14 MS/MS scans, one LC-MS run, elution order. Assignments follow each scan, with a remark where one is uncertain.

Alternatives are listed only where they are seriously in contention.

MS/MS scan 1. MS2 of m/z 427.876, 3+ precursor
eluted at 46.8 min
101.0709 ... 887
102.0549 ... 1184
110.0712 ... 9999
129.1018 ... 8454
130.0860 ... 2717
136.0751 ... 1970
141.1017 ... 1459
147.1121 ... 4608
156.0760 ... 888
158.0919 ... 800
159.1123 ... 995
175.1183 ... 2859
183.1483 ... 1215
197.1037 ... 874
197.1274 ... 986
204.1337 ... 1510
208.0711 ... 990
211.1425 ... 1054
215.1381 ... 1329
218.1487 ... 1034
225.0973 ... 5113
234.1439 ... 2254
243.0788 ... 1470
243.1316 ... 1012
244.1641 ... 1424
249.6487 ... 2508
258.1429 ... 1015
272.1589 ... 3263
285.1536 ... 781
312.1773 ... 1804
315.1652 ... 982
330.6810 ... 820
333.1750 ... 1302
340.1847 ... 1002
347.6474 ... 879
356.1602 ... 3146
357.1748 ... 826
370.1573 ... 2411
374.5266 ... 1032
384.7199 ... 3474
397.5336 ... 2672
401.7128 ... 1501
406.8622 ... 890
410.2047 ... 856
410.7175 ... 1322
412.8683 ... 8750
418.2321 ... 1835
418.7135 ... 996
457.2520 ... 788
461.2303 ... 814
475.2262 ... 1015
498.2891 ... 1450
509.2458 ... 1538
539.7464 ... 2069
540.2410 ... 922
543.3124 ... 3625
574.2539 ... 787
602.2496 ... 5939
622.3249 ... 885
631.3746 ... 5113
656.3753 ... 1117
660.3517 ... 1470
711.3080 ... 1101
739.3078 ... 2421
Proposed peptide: DRDSQHPIE[+57.0215]K
Est. probability: 40%
Fragment assignments:
m/z 147.11: y1
m/z 333.18: y2
m/z 543.31: y4
m/z 272.16: y4++
m/z 602.25: b5
m/z 739.31: b6
m/z 370.16: b6++
m/z 475.23: b8++
m/z 129.10: y1-H2O
m/z 130.09: y1-NH3
m/z 315.17: y2-H2O
m/z 574.25: a5
m/z 711.31: a6
m/z 101.07: Imm-Q
m/z 110.07: Imm-H

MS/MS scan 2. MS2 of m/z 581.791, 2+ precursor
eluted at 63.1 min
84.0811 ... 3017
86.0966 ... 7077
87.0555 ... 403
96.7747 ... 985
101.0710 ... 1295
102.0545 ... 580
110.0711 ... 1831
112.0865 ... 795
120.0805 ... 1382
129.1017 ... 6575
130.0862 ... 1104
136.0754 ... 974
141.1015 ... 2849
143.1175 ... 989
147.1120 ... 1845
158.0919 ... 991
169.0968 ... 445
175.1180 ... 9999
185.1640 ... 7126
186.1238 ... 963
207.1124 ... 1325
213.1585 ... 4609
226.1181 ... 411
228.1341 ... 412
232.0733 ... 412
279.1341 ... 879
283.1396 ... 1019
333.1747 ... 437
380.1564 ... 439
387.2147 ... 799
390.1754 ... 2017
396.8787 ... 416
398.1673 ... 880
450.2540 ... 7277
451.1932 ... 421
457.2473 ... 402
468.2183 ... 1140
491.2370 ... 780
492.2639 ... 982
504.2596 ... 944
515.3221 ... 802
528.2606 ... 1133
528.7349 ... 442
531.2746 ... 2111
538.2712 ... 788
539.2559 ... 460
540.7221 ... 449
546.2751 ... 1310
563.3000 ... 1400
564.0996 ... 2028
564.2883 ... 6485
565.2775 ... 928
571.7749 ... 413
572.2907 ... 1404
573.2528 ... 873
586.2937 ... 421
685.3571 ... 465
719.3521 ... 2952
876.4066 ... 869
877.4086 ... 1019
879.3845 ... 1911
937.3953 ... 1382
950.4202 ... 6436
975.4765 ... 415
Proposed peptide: IVAC[+57.0215]STPTN[+0.9840]AK
Est. probability: 90%
Fragment assignments:
m/z 147.11: y1
m/z 333.17: y3
m/z 531.27: y5
m/z 719.35: y7
m/z 879.38: y8
m/z 950.42: y9
m/z 213.16: b2
m/z 129.10: y1-H2O
m/z 130.09: y1-NH3
m/z 185.16: a2
m/z 84.08: Imm-K-NH3
m/z 86.10: Imm-L/I

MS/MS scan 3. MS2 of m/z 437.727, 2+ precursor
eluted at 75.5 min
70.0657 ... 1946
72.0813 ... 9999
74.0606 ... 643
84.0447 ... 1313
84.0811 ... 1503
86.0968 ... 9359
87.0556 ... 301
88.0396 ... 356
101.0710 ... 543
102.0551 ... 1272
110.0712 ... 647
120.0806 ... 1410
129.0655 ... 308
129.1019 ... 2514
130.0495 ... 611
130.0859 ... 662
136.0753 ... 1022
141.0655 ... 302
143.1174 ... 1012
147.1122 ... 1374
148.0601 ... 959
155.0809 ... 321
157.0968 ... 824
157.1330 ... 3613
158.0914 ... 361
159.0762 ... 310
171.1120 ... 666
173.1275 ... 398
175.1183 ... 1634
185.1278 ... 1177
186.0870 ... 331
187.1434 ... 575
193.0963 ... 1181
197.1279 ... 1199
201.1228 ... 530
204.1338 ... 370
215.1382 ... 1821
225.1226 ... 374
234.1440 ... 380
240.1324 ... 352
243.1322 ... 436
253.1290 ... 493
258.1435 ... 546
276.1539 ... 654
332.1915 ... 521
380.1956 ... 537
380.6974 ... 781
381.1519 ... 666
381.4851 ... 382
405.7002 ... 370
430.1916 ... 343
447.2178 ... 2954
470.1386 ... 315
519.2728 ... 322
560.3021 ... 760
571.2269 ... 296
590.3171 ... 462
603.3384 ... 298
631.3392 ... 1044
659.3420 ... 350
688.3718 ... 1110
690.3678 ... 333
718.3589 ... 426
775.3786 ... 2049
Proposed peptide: VGDN[+0.9840]LVEK
Est. probability: 75%
Fragment assignments:
m/z 147.11: y1
m/z 276.15: y2
m/z 603.34: y5
m/z 718.36: y6
m/z 775.38: y7
m/z 157.10: b2
m/z 130.09: y1-NH3
m/z 258.14: y2-H2O
m/z 129.10: a2
m/z 72.08: Imm-V
m/z 84.04: Imm-E-H2O
m/z 84.08: Imm-K-NH3
m/z 86.10: Imm-L/I
m/z 88.04: Imm-D
m/z 102.06: Imm-E

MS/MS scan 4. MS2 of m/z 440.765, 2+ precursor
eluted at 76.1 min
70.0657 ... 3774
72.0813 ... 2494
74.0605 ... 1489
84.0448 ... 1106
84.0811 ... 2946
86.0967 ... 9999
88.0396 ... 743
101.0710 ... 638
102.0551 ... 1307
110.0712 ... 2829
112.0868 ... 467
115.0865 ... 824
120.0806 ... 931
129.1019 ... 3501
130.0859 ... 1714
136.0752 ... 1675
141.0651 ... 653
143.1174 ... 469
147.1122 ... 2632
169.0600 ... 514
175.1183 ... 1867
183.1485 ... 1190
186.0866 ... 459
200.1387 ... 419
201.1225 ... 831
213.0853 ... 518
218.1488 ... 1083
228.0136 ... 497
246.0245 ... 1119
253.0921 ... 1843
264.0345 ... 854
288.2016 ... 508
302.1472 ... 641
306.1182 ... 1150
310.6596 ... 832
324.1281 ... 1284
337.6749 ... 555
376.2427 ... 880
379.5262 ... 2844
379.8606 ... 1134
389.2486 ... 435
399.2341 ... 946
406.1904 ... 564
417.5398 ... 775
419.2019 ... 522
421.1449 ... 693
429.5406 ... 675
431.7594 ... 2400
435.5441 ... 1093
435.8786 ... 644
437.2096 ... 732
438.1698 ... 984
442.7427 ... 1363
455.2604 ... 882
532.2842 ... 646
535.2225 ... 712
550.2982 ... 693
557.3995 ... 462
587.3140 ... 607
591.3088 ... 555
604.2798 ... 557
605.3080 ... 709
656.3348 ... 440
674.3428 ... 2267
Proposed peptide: EH[+57.0215]ILLAK
Est. probability: 65%
Other possibilities: [+57.0215]-EHILLAK (prob. 10%)
Fragment assignments (first sequence):
m/z 147.11: y1
m/z 218.15: y2
m/z 557.40: y5
m/z 376.24: y6++
m/z 324.13: b2
m/z 437.21: b3
m/z 550.30: b4
m/z 129.10: y1-H2O
m/z 130.09: y1-NH3
m/z 200.14: y2-H2O
m/z 201.12: y2-NH3
m/z 306.12: b2-H2O
m/z 419.20: b3-H2O
m/z 532.28: b4-H2O
m/z 102.06: a1
m/z 431.76: prec-H2O++
m/z 84.04: Imm-E-H2O
m/z 84.08: Imm-K-NH3
m/z 86.10: Imm-L/I
m/z 110.07: Imm-H

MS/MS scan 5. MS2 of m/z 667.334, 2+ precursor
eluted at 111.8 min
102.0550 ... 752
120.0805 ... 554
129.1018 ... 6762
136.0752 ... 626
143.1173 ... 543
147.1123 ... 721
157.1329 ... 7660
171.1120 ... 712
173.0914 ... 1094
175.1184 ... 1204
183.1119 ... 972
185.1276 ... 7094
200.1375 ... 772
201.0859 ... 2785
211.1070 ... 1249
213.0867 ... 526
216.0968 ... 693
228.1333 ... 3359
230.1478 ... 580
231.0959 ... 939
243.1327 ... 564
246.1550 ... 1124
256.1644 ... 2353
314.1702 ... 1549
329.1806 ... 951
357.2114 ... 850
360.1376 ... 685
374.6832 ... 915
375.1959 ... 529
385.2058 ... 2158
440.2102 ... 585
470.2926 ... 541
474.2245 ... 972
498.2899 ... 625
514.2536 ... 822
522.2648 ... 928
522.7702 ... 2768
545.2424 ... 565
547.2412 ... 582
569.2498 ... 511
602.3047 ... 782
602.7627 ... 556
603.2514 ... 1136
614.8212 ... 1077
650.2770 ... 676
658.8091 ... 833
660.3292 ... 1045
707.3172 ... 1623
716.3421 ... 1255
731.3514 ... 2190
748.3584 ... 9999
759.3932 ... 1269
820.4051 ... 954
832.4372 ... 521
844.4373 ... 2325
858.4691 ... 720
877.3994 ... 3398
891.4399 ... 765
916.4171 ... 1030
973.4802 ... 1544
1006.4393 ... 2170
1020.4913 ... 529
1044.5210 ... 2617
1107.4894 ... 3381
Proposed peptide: LGGSC[+57.0215]VVLDQER via the M+1 peak
Est. probability: 90%
Fragment assignments:
m/z 175.12: y1
m/z 547.24: y4
m/z 660.33: y5
m/z 759.39: y6
m/z 858.47: y7
m/z 171.11: b2
m/z 228.13: b3
m/z 143.12: a2
m/z 200.14: a3
m/z 102.06: Imm-E

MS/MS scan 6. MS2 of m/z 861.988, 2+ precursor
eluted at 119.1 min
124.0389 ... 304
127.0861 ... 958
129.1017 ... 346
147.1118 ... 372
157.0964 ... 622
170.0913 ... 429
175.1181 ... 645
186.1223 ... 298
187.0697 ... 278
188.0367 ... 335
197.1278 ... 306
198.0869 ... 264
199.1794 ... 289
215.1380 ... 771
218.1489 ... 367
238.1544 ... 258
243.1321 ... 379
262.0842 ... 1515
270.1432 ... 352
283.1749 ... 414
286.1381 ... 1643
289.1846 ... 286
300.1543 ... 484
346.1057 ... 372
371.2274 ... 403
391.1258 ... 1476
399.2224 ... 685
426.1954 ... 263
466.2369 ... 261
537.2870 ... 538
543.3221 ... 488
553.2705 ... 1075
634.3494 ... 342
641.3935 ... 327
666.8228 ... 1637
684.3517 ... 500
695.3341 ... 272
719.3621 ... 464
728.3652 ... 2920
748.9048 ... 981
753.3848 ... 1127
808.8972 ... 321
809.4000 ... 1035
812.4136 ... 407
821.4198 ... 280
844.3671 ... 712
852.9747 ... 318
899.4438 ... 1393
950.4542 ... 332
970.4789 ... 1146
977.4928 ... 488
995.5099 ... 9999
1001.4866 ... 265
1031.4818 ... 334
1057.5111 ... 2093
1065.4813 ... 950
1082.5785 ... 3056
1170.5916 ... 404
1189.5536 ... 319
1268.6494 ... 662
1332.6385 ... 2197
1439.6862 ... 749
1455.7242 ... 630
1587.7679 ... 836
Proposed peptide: LIGATK[+57.0215]PLEAEPGTIR
Est. probability: 40%
Fragment assignments:
m/z 175.12: y1
m/z 543.32: y5
m/z 1082.58: y10
m/z 634.35: y11++
m/z 748.90: y14++
m/z 641.39: b6
m/z 199.18: a2
m/z 852.97: prec-H2O++

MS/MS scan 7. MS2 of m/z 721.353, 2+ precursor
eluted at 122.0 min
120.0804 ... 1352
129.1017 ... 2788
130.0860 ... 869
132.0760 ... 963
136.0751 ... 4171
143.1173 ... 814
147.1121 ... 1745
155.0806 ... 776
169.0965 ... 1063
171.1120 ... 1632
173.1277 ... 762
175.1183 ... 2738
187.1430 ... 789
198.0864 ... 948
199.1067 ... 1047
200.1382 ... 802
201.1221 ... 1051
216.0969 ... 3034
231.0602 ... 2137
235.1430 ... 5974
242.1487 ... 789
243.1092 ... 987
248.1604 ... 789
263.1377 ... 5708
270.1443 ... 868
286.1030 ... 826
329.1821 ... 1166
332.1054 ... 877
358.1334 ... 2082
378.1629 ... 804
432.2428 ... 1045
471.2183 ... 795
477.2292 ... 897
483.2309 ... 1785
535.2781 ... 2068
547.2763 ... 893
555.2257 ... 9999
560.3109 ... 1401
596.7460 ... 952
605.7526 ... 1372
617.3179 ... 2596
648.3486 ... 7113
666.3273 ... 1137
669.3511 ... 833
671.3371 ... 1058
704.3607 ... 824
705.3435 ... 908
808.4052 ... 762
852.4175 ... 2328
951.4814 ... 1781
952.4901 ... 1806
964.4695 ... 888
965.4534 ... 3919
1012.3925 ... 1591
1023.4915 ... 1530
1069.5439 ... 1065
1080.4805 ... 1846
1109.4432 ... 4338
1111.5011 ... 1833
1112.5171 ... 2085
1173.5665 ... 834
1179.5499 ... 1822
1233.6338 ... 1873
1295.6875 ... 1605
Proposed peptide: SGALC[+57.0215]VEYGTQVR via the M+2 peak
Est. probability: 99%
Fragment assignments:
m/z 175.12: y1
m/z 560.31: y5
m/z 852.42: y7
m/z 951.48: y8
m/z 1111.50: y9
m/z 216.10: b3
m/z 329.18: b4
m/z 198.09: b3-H2O
m/z 136.08: Imm-Y
m/z 952.49: y8 M+1

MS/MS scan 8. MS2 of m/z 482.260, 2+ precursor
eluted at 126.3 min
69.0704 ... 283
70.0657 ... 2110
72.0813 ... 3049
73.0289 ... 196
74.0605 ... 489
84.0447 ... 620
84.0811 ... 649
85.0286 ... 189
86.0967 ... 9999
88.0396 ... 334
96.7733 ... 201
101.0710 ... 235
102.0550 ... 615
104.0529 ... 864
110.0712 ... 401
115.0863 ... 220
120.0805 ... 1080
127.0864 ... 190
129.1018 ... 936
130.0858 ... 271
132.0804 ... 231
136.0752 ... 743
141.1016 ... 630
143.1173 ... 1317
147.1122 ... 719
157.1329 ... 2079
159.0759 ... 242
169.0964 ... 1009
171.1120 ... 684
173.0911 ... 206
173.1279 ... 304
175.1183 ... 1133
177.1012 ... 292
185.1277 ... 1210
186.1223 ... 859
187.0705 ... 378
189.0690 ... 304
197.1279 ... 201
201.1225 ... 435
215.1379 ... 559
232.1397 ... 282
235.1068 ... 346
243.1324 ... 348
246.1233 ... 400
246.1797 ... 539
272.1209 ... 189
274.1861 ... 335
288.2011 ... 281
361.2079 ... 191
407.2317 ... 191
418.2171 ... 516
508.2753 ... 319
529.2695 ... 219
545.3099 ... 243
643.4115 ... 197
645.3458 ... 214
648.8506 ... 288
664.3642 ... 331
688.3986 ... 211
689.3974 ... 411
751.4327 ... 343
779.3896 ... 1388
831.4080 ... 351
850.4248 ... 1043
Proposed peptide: IAN[+0.9840]GVFDVK
Est. probability: 99%
Fragment assignments:
m/z 147.11: y1
m/z 246.18: y2
m/z 361.21: y3
m/z 508.28: y4
m/z 664.36: y6
m/z 779.39: y7
m/z 850.42: y8
m/z 185.13: b2
m/z 129.10: y1-H2O
m/z 130.09: y1-NH3
m/z 157.13: a2
m/z 159.08: int(AN[+0.9840]-CO)
m/z 187.07: int(AN[+0.9840])
m/z 272.12: int(N[+0.9840]GV)
m/z 72.08: Imm-V
m/z 84.08: Imm-K-NH3
m/z 86.10: Imm-L/I
m/z 88.04: Imm-D
m/z 120.08: Imm-F

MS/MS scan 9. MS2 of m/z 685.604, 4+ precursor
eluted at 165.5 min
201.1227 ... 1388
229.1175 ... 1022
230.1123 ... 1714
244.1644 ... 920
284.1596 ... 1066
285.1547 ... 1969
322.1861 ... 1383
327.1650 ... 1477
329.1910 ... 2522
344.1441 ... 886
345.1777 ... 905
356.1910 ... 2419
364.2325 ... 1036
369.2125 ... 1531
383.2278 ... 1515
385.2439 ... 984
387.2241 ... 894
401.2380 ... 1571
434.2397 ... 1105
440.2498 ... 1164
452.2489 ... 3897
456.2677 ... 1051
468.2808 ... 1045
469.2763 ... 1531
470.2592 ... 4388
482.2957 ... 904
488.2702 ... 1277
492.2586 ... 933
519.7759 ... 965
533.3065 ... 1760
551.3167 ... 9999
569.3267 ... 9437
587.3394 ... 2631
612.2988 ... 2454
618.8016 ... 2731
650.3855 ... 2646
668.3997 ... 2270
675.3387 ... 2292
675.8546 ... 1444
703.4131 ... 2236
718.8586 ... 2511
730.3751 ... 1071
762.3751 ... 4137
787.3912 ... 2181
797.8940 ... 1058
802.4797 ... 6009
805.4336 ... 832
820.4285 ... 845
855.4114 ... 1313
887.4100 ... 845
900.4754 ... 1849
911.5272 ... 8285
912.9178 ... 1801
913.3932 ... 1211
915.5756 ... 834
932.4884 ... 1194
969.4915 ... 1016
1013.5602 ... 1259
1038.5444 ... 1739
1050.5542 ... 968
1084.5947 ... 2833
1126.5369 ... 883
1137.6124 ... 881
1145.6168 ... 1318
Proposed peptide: LLHPELVIDDASSLSDTQK[+57.0215]QGM[+15.9949]LR
Est. probability: 70%
Fragment assignments:
m/z 492.26: y4
m/z 805.43: y6
m/z 618.80: y10++
m/z 675.34: y11++
m/z 718.86: y12++
m/z 762.38: y13++
m/z 797.89: y14++
m/z 855.41: y15++
m/z 912.92: y16++
m/z 364.23: b3
m/z 703.41: b6
m/z 802.48: b7
m/z 1145.62: b10
m/z 730.38: y13-CH4SO++
m/z 344.14: int(IDD)

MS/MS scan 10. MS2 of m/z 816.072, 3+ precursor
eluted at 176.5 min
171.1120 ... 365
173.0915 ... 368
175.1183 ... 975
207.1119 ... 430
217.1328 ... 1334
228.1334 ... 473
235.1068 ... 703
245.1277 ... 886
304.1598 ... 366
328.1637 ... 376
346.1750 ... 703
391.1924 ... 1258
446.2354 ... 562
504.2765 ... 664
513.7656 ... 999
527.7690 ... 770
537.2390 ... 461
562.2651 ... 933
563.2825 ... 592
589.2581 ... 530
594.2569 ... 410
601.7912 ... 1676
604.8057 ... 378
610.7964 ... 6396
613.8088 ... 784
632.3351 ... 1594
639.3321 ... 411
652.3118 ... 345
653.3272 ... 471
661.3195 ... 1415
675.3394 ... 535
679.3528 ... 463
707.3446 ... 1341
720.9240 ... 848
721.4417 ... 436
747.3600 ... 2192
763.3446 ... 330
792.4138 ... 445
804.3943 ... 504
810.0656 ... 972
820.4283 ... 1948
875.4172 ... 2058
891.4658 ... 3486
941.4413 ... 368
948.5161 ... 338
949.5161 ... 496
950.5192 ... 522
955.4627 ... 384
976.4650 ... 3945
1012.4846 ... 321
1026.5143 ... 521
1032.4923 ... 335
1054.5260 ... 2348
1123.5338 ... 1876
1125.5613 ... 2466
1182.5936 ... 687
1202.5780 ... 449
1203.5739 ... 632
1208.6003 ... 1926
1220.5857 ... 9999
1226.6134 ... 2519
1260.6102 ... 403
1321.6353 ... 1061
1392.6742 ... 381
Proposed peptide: VQN[+0.9840]GHGLIAYATPFTQDQLSER
Est. probability: 99%
Fragment assignments:
m/z 175.12: y1
m/z 304.16: y2
m/z 391.19: y3
m/z 504.28: y4
m/z 632.34: y5
m/z 747.36: y6
m/z 875.42: y7
m/z 976.47: y8
m/z 1123.53: y9
m/z 562.27: y9++
m/z 1220.59: y10
m/z 610.80: y10++
m/z 1321.64: y11
m/z 661.32: y11++
m/z 1392.67: y12
m/z 228.13: b2
m/z 537.24: b5
m/z 594.26: b6
m/z 707.34: b7
m/z 820.43: b8
m/z 891.47: b9
m/z 446.24: b9++
m/z 1054.53: b10
m/z 527.77: b10++
m/z 1125.56: b11
m/z 563.28: b11++
m/z 1226.61: b12
m/z 613.81: b12++
m/z 1202.58: y10-H2O
m/z 601.79: y10-H2O++
m/z 652.31: y11-H2O++
m/z 1208.60: b12-H2O
m/z 604.81: b12-H2O++
m/z 653.33: b13-H2O++
m/z 679.35: a7
m/z 810.07: prec-H2O+++
m/z 171.11: int(GL)
m/z 173.09: int(AT)
m/z 207.11: int(AY-CO)
m/z 217.13: int(PF-CO)
m/z 235.11: int(AY)
m/z 245.13: int(PF)
m/z 328.16: int(TPF-H2O)
m/z 346.18: int(TPF)
m/z 589.26: int(PFTQD)
m/z 1203.57: y10-H2O M+1

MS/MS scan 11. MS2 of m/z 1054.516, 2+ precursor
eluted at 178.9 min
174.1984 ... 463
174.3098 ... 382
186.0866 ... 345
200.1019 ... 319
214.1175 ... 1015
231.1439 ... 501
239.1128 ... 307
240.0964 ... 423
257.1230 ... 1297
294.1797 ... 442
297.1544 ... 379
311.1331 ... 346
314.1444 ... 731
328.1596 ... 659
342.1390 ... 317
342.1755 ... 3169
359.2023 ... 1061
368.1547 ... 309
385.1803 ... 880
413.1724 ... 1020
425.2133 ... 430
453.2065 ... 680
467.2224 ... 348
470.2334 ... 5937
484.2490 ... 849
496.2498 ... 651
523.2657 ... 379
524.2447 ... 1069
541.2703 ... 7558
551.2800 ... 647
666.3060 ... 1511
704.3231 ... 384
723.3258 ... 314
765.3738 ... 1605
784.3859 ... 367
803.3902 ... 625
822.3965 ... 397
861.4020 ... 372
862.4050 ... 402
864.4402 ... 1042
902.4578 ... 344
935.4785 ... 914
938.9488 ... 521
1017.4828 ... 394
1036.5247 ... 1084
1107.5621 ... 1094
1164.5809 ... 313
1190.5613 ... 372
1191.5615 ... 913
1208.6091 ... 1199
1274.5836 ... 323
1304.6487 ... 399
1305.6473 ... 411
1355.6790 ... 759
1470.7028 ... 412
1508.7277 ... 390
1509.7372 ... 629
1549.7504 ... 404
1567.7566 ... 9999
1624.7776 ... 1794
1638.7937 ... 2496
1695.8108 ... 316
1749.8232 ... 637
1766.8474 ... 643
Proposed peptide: [+57.0215]-VGQQAPDFTATAVVDQEFK
Est. probability: 65%
Fragment assignments:
m/z 294.18: y2
m/z 551.28: y4
m/z 666.31: y5
m/z 765.37: y6
m/z 864.44: y7
m/z 935.48: y8
m/z 1036.52: y9
m/z 1107.56: y10
m/z 1208.61: y11
m/z 1355.68: y12
m/z 1470.70: y13
m/z 1567.76: y14
m/z 784.39: y14++
m/z 1638.79: y15
m/z 1766.85: y16
m/z 214.12: b2
m/z 342.18: b3
m/z 470.23: b4
m/z 541.27: b5
m/z 1549.75: y14-H2O
m/z 1749.82: y16-NH3
m/z 938.95: y17-H2O++
m/z 453.21: b4-NH3
m/z 524.24: b5-NH3
m/z 186.09: int(GQ)
m/z 200.10: int(QA)
m/z 257.12: int(QQ)
m/z 297.15: int(QAP)
m/z 314.14: int(GQQ)
m/z 328.16: int(QQA)
m/z 385.18: int(GQQA)
m/z 425.21: int(QQAP)

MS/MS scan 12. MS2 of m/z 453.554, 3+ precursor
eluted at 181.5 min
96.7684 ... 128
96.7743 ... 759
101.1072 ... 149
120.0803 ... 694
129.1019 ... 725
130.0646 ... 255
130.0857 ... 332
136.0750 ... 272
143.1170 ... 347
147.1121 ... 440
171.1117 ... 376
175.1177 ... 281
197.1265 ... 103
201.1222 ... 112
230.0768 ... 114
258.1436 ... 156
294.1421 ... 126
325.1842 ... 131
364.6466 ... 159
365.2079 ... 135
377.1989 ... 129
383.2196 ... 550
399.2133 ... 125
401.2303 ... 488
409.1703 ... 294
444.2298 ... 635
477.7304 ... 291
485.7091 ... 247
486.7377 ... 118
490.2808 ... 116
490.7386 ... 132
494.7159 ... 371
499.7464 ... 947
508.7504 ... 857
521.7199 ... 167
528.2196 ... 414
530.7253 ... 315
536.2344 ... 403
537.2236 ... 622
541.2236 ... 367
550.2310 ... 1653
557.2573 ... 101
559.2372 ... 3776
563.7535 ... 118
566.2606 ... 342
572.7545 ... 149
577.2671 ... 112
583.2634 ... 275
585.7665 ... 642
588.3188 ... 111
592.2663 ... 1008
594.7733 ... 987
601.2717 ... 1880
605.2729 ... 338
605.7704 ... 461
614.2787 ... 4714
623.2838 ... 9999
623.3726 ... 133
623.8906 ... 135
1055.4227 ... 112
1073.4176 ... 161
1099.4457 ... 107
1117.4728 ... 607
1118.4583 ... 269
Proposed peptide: LGGDEFVLLTEK + a calcium ion in place of two protons (+37.947 Da) (site open)
Est. probability: 90%
Fragment assignments:
m/z 147.11: y1
m/z 377.20: y3
m/z 490.28: y4
m/z 508.75: y8++
m/z 566.26: y9++
m/z 594.77: y10++
m/z 623.28: y11++
m/z 171.11: b2
m/z 129.10: y1-H2O
m/z 130.09: y1-NH3
m/z 258.14: y2-H2O
m/z 499.75: y8-H2O++
m/z 557.26: y9-H2O++
m/z 585.77: y10-H2O++
m/z 614.28: y11-H2O++
m/z 143.12: a2
m/z 230.08: int(GGD)
m/z 101.11: Imm-K
m/z 120.08: Imm-F

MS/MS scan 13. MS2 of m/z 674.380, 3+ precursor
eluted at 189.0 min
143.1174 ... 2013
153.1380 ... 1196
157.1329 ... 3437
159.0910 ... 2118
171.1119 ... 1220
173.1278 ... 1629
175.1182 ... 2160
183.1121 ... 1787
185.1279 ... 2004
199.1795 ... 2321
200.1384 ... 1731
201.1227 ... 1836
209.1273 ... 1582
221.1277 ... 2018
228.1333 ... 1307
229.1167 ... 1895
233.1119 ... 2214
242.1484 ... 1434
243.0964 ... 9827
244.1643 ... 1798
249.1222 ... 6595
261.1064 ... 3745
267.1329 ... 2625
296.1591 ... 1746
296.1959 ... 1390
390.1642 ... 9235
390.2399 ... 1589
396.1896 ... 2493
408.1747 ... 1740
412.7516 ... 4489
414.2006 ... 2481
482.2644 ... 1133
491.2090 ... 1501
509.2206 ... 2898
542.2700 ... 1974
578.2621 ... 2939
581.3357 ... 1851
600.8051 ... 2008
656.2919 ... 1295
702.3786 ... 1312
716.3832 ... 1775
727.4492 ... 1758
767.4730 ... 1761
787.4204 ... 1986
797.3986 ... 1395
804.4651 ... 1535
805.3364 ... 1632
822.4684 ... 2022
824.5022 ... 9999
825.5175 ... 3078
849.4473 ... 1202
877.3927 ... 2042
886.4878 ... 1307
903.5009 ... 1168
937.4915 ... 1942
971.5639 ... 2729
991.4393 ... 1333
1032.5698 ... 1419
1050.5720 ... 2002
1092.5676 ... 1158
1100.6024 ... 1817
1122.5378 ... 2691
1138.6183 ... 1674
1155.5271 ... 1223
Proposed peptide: QVIGPVLDVEFPAGKLPK[+114.0317]
Est. probability: 30%
Other possibilities: QVIGPVLDVEFPAGK[+114.0317]LPK (prob. 10%)
Fragment assignments (first sequence):
m/z 727.45: y6
m/z 824.50: y7
m/z 412.75: y7++
m/z 971.56: y8
m/z 1100.60: y9
m/z 228.13: b2
m/z 822.47: b8
m/z 1050.57: b10
m/z 804.47: b8-H2O
m/z 1032.57: b10-H2O
m/z 200.14: a2

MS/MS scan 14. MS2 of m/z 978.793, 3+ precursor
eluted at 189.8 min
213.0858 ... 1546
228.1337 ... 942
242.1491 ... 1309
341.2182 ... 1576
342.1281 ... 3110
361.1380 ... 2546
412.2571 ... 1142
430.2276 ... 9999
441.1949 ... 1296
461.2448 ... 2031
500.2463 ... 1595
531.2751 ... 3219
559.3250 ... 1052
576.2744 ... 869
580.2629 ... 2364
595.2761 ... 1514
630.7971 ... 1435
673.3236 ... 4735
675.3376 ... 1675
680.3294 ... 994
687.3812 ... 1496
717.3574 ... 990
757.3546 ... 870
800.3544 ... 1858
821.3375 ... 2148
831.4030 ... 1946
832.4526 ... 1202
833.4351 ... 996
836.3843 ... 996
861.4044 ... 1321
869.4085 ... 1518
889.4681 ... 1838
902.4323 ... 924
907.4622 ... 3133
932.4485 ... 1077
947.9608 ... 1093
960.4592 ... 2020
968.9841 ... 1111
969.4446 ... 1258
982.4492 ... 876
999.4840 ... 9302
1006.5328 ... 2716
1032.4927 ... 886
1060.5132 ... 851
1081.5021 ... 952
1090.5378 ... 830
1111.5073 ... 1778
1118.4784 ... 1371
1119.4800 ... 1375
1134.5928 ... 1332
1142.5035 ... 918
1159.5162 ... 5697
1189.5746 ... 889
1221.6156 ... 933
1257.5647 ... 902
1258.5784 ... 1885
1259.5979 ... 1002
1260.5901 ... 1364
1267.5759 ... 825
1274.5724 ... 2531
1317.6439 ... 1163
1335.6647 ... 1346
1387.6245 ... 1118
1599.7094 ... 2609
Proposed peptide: unknown

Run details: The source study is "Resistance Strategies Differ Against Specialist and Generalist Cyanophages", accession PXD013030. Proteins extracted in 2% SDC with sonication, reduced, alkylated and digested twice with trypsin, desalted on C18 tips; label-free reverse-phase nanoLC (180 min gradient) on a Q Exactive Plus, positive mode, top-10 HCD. Sample conditions: organism: Synechococcus; treatment: cyanophage infection. Enzyme used for proteolysis: trypsin. Fragmentation type: HCD.